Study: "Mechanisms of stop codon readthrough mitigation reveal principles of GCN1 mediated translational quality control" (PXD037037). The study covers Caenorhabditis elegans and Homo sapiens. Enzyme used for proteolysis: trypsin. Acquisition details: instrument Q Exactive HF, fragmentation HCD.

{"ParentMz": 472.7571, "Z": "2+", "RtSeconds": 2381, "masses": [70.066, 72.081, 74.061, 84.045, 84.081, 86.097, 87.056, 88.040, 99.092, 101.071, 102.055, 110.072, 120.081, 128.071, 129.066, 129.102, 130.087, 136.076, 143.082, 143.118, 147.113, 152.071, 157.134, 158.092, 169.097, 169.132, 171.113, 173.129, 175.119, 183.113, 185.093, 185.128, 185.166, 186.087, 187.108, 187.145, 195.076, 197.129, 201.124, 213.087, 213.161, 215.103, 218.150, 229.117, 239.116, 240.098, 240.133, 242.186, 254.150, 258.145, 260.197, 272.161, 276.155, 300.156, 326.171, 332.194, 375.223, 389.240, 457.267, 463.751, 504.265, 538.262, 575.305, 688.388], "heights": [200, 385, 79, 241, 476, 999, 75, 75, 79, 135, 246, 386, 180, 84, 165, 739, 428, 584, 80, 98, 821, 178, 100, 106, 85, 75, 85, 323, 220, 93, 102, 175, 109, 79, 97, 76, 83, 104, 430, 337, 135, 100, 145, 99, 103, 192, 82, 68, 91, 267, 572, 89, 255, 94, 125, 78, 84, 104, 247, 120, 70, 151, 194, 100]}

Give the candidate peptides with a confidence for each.
QQIADIEK - 99%

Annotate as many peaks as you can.
86.097 is immonium L/I; 147.113 is y1; 129.102 is y1-18; 84.081 is immonium K-17; 130.087 is y1-17; 258.145 is y2-18; 276.155 is y2; 102.055 is immonium E; 84.045 is immonium E-18; 575.305 is y5; 240.098 is b2-17; 538.262 is b5-18; 101.071 is a1; 463.751 is prec-18^2; 389.240 is y3; 239.116 is b2-18; 688.388 is y6; 300.156 is internal-IAD; 88.040 is immonium D; 504.265 is y4

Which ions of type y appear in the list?
y1, y2, y3, y4, y5 and y6.

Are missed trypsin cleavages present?
Missed sites: 0.